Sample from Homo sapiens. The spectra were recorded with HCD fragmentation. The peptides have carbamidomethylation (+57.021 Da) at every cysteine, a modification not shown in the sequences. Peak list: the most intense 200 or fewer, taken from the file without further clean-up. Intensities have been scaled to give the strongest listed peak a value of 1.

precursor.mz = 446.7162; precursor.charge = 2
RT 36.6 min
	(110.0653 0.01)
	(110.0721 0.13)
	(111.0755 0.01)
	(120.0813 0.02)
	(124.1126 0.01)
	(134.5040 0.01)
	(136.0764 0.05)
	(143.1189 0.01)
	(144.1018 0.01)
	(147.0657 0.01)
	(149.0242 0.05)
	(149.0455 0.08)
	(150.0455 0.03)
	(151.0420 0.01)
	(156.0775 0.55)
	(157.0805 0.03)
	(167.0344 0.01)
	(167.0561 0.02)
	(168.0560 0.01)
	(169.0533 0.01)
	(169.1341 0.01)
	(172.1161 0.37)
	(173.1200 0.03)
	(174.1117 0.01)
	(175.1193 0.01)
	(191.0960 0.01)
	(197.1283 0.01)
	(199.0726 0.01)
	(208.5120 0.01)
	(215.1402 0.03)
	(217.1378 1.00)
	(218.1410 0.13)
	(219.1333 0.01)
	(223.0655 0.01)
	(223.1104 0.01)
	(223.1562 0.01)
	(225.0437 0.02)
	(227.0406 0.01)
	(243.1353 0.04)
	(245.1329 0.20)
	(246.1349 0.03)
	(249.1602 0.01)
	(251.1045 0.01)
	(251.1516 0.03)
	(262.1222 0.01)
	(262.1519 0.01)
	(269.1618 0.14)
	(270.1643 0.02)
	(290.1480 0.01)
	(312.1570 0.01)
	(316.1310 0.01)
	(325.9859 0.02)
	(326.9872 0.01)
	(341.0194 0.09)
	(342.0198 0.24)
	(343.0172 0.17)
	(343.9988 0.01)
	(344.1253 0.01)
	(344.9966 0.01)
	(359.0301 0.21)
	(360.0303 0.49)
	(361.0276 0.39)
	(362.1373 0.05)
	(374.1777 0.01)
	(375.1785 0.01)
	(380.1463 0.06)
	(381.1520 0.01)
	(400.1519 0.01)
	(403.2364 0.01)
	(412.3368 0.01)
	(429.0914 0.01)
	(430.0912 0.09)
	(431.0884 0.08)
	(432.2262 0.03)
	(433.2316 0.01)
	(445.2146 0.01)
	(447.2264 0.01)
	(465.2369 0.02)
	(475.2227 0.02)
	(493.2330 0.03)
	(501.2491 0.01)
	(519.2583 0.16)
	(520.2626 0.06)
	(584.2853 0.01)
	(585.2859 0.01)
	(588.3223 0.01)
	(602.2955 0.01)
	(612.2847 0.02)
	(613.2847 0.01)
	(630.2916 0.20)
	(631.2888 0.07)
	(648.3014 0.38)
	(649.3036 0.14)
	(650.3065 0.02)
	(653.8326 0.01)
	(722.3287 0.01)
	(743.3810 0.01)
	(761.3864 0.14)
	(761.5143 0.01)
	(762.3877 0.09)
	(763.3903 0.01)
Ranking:
1. MLESYLH: firm
Formula: C40H61N9O12S; Calculated mass: 891.4160 Da; Precursor mass error: +2.0 ppm; Matched intensity: 57%; Protein: Histone-arginine methyltransferase CARM1 (CARM1, Q86X55); Location: 268-274; Taxon: Homo sapiens; Neutral mass: 891.418 Da; Stretches of unproven order: none
Peak assignments: Imm-H at 110.0721, Imm-H M+1 at 111.0755, Imm-Y at 136.0764, y1 at 156.0775, y1 M+1 at 157.0805, int. LE-28 at 215.1402, a2 at 217.1378, a2 M+1 at 218.1410, int. SY-28 at 223.1104, int. LE at 243.1353, b2 at 245.1329, b2 M+1 at 246.1349, int. SY at 251.1045, y2-18 at 251.1516, y2 at 269.1618, y2 M+1 at 270.1643, int. ESY-18 at 362.1373, b3 at 374.1777, b3 M+1 at 375.1785, int. ESY at 380.1463, int. ESY M+1 at 381.1520, y3 at 432.2262, y3 M+1 at 433.2316, int. LESY at 493.2330, y4-18 at 501.2491, y4 at 519.2583, y4 M+1 at 520.2626, y5-18 at 630.2916, y5 at 648.3014, y5 M+1 at 649.3036, y5 M+2 at 650.3065, y6-18 at 743.3810, y6 at 761.3864, y6 M+1 at 762.3877, y6 M+2 at 763.3903